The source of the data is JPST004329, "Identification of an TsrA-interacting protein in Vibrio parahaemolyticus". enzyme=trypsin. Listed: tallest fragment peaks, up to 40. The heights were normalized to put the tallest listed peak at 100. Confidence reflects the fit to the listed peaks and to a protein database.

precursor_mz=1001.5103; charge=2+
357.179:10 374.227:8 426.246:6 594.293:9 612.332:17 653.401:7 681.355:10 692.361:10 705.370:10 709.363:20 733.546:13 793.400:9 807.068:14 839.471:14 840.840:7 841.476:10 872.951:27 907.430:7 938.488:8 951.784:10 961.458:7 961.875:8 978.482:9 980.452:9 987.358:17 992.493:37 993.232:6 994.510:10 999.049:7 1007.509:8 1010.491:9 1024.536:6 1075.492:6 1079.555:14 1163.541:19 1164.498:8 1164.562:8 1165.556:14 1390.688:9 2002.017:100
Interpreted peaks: 594.293 y5, 907.430 y8, 978.482 y9, 1163.541 y11, 1390.688 y13, 872.951 y17 2+, 357.179 b3, 612.332 b6, 839.471 b8, 1024.536 b10, 1075.492 y10-NH3, 709.363 b7-NH3, 1007.509 b10-NH3, 992.493 precursor-H2O 2+
Peptide: QEVLAANIANADTPGYQAR
Assignment confidence: 90%
Alternative assignments: none
PTMs: none
Molecular formula: C85H136N26O30
Theoretical neutral mass: 2000.9916 Da
Backbone bonds with an ion: 7 of 18